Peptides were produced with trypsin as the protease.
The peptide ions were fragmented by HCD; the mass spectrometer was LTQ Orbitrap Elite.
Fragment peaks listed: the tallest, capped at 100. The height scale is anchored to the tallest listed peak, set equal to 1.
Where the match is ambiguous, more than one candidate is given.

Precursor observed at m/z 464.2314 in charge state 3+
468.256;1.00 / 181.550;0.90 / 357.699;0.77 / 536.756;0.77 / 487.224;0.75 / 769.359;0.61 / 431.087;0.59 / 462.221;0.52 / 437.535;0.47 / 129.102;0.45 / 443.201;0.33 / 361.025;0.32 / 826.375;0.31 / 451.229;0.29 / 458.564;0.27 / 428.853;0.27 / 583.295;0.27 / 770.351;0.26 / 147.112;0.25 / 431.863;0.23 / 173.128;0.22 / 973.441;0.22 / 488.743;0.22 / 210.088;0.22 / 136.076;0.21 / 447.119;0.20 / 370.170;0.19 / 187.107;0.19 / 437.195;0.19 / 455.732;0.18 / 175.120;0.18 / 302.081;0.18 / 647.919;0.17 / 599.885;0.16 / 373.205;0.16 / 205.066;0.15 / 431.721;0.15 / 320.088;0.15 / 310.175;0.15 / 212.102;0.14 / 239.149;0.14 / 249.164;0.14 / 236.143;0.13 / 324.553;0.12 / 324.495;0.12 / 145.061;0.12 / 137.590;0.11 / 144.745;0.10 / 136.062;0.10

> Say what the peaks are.
147.112 -> y1 +K | 310.175 -> y2 +Y | 583.295 -> y4 +LC(cam) | 769.359 -> y6 +GE | 826.375 -> y7 +G | 462.221 -> y8²⁺ +P | 468.256 -> b4 | 129.102 -> y1-H2O | 239.149 -> b2-H2O | 451.229 -> b4-NH3 | 212.102 -> PGG internal | 136.076 -> immonium Y

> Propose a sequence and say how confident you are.
KQPNPGGELC(cam)YK
Probability correct: 99%
Could also be: -

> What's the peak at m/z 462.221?
The signal at m/z 462.221 corresponds to y8²⁺, namely the last 8 residues (PGGELCYK), charge 2+.

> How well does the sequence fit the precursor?
+0.9 ppm, based on a calculated m/z of 464.2310.